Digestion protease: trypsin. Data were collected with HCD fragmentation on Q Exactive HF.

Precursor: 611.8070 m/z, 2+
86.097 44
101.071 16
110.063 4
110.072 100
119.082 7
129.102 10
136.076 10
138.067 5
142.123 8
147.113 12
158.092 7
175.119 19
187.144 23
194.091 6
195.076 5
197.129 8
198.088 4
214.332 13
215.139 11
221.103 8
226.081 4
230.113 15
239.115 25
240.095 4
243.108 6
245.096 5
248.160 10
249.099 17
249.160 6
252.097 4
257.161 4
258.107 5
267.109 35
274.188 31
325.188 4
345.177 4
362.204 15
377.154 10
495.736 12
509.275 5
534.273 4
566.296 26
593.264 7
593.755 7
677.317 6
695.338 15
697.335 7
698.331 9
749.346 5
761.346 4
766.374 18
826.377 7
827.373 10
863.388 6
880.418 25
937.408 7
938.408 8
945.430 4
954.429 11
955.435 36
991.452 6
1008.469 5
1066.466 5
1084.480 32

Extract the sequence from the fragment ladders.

Precursor neutral mass is 1221.599 Da (m/z 611.8070, charge state 2+).

y ions read from the C-terminal end; the starting point is water plus a proton (19.018):
y1 147.113: +128.095 = K
y2 248.160: +101.047 = T
y3 362.204: +114.044 = N
y4 509.275: +147.071 = F
y5 566.296: +57.021 = G
y6 695.338: +129.042 = E
y7 766.374: +71.036 = A
y8 880.418: +114.044 = N
y9 1008.469: +128.051 = Q
Intact peptide (MH+) less the final y ion: 214.14 = perhaps L/I + T (order unknown)

Partial sequence: <214.14>QNAEGFNTK.

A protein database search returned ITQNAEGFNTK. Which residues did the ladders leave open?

- IT: calculated 214.132, observed 214.14
The whole peptide comes to 1221.599 Da, against 1221.599 measured.

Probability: 0.99
Peak annotations:
86.097	immonium L/I
566.296	y5
880.418	y8
187.144	a2
766.374	y7
101.071	immonium Q
695.338	y6
362.204	y3
147.113	y1
495.736	y9-H2O(2+)
215.139	b2
248.160	y2
129.102	y1-H2O
197.129	b2-H2O
991.452	y9-NH3
863.388	y8-NH3
1008.469	y9
258.107	internal AEG
749.346	y7-NH3
509.275	y4
325.188	b3-H2O
345.177	y3-NH3